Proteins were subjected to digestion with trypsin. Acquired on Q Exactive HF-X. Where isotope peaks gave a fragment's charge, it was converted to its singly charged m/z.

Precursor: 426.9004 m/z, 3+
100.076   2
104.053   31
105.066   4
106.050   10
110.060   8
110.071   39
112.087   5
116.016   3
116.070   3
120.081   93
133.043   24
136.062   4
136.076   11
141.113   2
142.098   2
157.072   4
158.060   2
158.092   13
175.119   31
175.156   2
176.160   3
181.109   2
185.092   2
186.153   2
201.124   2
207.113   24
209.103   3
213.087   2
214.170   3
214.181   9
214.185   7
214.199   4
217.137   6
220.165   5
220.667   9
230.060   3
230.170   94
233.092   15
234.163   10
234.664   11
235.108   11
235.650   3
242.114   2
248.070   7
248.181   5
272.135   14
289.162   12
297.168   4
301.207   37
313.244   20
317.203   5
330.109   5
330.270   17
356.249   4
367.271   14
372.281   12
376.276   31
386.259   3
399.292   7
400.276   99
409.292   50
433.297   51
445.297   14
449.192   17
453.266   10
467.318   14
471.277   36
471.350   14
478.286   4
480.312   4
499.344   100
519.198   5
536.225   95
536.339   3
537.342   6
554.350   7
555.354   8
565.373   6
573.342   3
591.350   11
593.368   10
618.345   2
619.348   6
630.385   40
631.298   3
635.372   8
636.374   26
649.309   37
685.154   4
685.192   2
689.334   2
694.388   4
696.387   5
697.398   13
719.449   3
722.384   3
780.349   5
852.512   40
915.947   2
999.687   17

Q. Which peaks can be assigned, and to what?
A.
  104.053 immonium M
  112.087 immonium R-17
  133.043 immonium C(cam)
  158.092 y1-17
  175.119 y1
  230.170 cleaved tag
  272.135 y2-17
  289.162 y2
  301.207 b1
  372.281 a2
  400.276 b2
  449.192 y3
  471.350 a3
  499.344 b3
  519.198 y4-17
  536.225 y4
  630.385 b4
  631.298 y5-18
  649.309 y5
  780.349 y6

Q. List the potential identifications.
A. (tmt)-AVVMISC(cam)NR
Conf.: 0.99
Could also be: none

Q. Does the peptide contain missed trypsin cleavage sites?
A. Zero missed sites.

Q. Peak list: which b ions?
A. b1, b2, b3 and b4.

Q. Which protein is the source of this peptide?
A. Cation-dependent mannose-6-phosphate receptor (M6PR, P20645), residues 139 to 147.